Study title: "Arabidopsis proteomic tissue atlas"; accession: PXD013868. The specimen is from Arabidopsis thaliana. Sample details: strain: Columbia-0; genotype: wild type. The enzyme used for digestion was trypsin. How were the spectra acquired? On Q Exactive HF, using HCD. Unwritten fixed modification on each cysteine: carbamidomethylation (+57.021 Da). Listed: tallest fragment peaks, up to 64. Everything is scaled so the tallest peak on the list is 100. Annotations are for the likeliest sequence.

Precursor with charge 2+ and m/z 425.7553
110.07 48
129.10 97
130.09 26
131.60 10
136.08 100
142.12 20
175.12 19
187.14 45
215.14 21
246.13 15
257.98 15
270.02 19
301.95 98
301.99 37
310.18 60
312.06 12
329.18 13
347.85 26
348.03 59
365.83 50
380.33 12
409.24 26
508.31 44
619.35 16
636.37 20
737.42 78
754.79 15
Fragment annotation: {"310.18": "y2 +YK", "409.24": "y3 +V", "508.31": "y4 +V", "636.37": "y5 +Q", "737.42": "y6 +T", "215.14": "b2 +LT", "129.10": "y1-H2O", "130.09": "y1-NH3", "619.35": "y5-NH3", "187.14": "a2", "329.18": "internal TQV", "136.08": "immonium Y"}
Top candidate: LTQVVYK [99%]
Mods: none | Chemical formula: C40H67N9O11 | Error: +0.1 ppm | Intensity explained: 55% | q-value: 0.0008 | Observed mass: 849.496 Da